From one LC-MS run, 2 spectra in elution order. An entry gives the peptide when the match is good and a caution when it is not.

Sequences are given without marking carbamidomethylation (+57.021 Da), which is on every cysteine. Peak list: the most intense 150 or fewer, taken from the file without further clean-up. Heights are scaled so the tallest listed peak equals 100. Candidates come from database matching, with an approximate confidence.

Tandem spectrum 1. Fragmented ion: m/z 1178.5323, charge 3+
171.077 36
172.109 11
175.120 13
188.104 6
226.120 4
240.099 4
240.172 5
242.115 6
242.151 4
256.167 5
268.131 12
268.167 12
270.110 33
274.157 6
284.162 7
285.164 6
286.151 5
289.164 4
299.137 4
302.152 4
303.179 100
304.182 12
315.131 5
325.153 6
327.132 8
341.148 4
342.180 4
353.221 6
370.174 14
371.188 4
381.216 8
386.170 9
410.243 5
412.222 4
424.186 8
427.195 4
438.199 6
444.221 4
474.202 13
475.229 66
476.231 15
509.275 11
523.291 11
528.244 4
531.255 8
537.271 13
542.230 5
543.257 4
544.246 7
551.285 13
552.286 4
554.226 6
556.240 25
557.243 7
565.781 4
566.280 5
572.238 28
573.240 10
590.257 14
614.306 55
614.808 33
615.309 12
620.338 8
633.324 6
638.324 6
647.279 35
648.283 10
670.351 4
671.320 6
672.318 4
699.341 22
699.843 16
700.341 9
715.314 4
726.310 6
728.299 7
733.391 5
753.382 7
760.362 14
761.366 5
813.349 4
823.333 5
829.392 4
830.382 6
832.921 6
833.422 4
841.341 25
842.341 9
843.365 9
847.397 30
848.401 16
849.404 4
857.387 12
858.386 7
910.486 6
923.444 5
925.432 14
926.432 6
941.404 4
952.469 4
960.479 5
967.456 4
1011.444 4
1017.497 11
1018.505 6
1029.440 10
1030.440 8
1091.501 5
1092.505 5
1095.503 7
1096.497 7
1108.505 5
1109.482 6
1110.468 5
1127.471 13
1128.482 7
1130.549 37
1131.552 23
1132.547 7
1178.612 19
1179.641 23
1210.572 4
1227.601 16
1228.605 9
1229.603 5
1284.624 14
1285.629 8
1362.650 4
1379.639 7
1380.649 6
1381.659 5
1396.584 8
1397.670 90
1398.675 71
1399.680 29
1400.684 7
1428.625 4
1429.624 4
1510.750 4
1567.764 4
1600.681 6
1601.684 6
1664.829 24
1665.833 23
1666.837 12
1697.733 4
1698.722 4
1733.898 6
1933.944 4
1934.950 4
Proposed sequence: GDPGFP[Oxidation]GAQGEP[Oxidation]GSQGEPGDPGLP[Oxidation]GPP[Oxidation]GLSIGDGDQR (70%)
Peak annotations:
ion	m/z
internal P[Oxidation]G	171.077
y1	175.120
a3	242.115
internal P[Oxidation]GP	268.131
internal PGL	268.167
b3	270.110
internal GLP[Oxidation]	284.162
y2-NH3	286.151
a4	299.137
internal PGF	302.152
y2	303.179
y2 iso1	304.182
internal QGE	315.131
internal GPP[Oxidation]G	325.153
b4	327.132
internal GEPG	341.148
internal P[Oxidation]GAQ	370.174
internal PGLP[Oxidation]	381.216
internal AQGE	386.170
internal PGDPG	424.186
internal P[Oxidation]GAQG	427.195
internal P[Oxidation]GPP[Oxidation]G	438.199
b5	474.202
y4	475.229
y4 iso1	476.231
internal PGDPGL	537.271
internal PGFP[Oxidation]GA	543.257
internal P[Oxidation]GPP[Oxidation]GL	551.285
internal P[Oxidation]GPP[Oxidation]GL iso1	552.286
internal P[Oxidation]GAQGE	556.240
internal P[Oxidation]GAQGE iso1	557.243
y11++	565.781
y11++ iso1	566.280
internal P[Oxidation]GSQGE	572.238
internal P[Oxidation]GSQGE iso1	573.240
y5	590.257
y12++	614.306
y12++ iso1	614.808
y12++ iso2	615.309
y6	647.279
y6 iso1	648.283
y14++	699.341
y14++ iso1	699.843
y14++ iso2	700.341
b8	715.314
y7	760.362
y7 iso1	761.366
y8-H2O	829.392
y17++	832.921
y17++ iso1	833.422
b9	843.365
y8	847.397
y8 iso1	848.401
y8 iso2	849.404
y9	960.479
y10	1017.497
y10 iso1	1018.505
b11	1029.440
b11 iso1	1030.440
y11	1130.549
y11 iso1	1131.552
y11 iso2	1132.547
y12-NH3	1210.572
y12	1227.601
y12 iso1	1228.605
y12 iso2	1229.603
y13	1284.624
y13 iso1	1285.629
b15-H2O	1396.584
y14	1397.670
y14 iso1	1398.675
y14 iso2	1399.680
y14 iso3	1400.684
y15	1510.750
y16	1567.764
y17	1664.829
y17 iso1	1665.833
y17 iso2	1666.837
y20	1933.944
y20 iso1	1934.950

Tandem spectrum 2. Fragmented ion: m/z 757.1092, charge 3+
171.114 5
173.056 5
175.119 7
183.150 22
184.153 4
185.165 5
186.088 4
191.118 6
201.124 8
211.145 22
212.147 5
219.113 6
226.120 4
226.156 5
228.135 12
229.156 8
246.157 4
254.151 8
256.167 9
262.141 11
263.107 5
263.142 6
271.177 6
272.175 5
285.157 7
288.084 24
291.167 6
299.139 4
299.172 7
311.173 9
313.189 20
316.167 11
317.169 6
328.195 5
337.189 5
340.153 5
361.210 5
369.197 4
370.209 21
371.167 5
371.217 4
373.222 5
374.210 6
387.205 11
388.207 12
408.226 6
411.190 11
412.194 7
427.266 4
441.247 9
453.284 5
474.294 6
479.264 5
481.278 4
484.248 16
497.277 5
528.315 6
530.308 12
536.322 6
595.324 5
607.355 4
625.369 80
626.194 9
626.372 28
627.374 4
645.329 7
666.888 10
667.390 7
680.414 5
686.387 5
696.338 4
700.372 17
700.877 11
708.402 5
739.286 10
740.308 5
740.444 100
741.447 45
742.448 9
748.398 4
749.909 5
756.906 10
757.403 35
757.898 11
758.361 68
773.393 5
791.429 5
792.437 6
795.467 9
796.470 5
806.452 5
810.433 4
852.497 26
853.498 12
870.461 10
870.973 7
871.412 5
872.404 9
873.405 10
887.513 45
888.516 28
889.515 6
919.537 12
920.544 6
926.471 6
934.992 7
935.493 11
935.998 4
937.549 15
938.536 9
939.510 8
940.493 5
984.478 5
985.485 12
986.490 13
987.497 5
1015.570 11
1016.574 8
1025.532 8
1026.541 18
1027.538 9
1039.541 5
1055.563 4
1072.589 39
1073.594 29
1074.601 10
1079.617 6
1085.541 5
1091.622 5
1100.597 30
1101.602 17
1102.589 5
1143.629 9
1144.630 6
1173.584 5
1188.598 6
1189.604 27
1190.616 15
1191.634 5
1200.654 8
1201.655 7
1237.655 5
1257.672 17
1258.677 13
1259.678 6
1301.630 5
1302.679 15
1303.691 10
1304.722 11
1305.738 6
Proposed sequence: GLGGLGVGGLGVPGVGGLGGIPPAAAAK (90%)
Chemical formula: C102H173N29O29
Monoisotopic mass: 2268.2954 Da
Matched intensity: 19%
Bonds covered: 9 of 27
Peak annotations:
ion	m/z
b2	171.114
y2-NH3	201.124
b3	228.135
internal GVP	254.151
y3-H2O	271.177
b4	285.157
internal GVPG	311.173
y7++	313.189
internal PPAA	337.189
internal PPAAA	408.226
internal PPAAAA	479.264
internal PGVGGL	481.278
y6	528.315
b7-H2O	536.322
y7	625.369
y7 iso1	626.372
y7 iso2	627.374
y16++	666.888
y16++ iso1	667.390
y10	852.497
y10 iso1	853.498
b12-H2O	919.537
b12-H2O iso1	920.544
b12	937.549
y13	1079.617
b14	1091.622

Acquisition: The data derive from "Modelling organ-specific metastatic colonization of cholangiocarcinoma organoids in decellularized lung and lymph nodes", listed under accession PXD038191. The material is from Homo sapiens. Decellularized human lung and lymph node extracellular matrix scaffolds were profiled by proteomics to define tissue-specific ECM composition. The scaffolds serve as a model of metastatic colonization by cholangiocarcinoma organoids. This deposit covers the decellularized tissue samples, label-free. Conditions of this sample: material: decellularized lung tissue. Protease used: trypsin. Run on Orbitrap Fusion Lumos, fragmented with HCD.